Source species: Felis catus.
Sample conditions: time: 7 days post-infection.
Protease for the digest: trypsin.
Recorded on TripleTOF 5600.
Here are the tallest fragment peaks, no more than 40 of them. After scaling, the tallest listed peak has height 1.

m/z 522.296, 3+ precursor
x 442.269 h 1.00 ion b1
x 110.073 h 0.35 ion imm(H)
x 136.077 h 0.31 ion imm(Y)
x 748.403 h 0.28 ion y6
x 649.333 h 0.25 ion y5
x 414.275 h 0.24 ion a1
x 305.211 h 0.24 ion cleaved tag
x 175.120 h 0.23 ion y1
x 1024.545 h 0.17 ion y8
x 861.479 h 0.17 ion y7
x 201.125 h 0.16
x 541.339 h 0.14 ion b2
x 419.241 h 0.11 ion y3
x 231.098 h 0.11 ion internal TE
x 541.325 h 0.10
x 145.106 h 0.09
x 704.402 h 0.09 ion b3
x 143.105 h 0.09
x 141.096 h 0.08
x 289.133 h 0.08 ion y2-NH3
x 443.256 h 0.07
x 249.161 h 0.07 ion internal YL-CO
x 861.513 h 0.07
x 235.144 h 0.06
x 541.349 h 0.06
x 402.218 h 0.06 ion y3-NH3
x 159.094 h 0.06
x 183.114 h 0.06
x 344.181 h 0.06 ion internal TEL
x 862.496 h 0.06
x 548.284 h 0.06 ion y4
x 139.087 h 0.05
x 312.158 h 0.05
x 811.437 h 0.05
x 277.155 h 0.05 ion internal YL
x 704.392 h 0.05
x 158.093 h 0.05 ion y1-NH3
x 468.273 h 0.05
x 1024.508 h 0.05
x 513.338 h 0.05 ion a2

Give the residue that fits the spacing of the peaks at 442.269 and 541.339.
The gap is 99.070, which matches valine (V), residue mass 99.068.

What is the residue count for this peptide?
Peptide length = 10 residues.

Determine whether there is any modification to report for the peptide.
Modified: yes (an iTRAQ 8-plex tag on the N-terminus).

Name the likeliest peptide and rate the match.
[iTRAQ8plex]-HVYLVTELMR (prob. 99%)

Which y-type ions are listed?
y1, y3, y4, y5, y6, y7 and y8.

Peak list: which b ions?
b1, b2 and b3.

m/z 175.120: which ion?
The ion y1 gives the peak at m/z 175.120; it corresponds to the last residue (R), charge 1+.

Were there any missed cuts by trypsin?
It has none.